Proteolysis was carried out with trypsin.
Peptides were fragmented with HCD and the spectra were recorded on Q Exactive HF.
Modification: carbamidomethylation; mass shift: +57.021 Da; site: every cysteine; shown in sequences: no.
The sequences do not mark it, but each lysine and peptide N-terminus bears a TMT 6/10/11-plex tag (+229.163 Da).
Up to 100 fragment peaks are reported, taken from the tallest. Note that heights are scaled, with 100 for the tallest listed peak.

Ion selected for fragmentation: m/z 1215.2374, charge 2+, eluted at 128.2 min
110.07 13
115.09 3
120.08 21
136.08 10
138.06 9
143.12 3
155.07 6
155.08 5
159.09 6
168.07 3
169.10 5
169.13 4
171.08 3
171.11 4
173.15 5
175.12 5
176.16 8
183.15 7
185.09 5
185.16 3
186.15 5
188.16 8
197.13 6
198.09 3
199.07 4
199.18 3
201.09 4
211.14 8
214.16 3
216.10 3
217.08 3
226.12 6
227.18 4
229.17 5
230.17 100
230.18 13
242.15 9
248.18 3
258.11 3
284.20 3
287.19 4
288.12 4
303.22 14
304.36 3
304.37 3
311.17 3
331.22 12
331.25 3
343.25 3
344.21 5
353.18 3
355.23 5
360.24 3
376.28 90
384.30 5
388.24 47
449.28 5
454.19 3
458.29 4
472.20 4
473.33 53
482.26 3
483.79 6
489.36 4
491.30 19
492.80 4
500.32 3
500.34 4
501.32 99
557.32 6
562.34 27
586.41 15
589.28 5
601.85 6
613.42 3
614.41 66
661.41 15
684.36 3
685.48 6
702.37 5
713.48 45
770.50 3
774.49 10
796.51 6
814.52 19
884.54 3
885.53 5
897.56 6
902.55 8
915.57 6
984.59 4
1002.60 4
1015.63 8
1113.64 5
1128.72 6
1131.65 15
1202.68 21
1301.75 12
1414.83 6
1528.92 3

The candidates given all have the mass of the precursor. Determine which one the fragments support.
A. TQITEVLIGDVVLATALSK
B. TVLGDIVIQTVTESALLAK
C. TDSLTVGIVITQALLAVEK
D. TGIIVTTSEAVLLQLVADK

TGIIVTTSEAVLLQLVADK, option D.

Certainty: secure, 99%
What each peak is: 143.12 internal-GI-CO | 171.11 internal-GI | 199.07 internal-SE-H2O | 199.18 internal-II-CO | 201.09 internal-EA | 214.16 internal-LQ-CO | 217.08 internal-SE | 227.18 internal-II | 230.17 cleaved tag | 242.15 internal-LQ | 284.20 internal-GII | 288.12 internal-SEA | 303.22 a1 | 331.22 b1 | 355.23 internal-LLQ | 360.24 a2 | 376.28 y1 | 388.24 b2 | 473.33 a3 | 491.30 y2 | 501.32 b3 | 562.34 y3 | 586.41 a4 | 614.41 b4 | 661.41 y4 | 685.48 a5 | 713.48 b5 | 774.49 y5 | 796.51 b6-H2O | 814.52 b6 | 884.54 y6-H2O | 885.53 y6-NH3 | 897.56 b7-H2O | 902.55 y6 | 915.57 b7 | 984.59 b8-H2O | 1002.60 b8 | 1015.63 y7 | 1113.64 b9-H2O | 1128.72 y8 | 1131.65 b9 | 1202.68 b10 | 1301.75 b11 | 1414.83 b12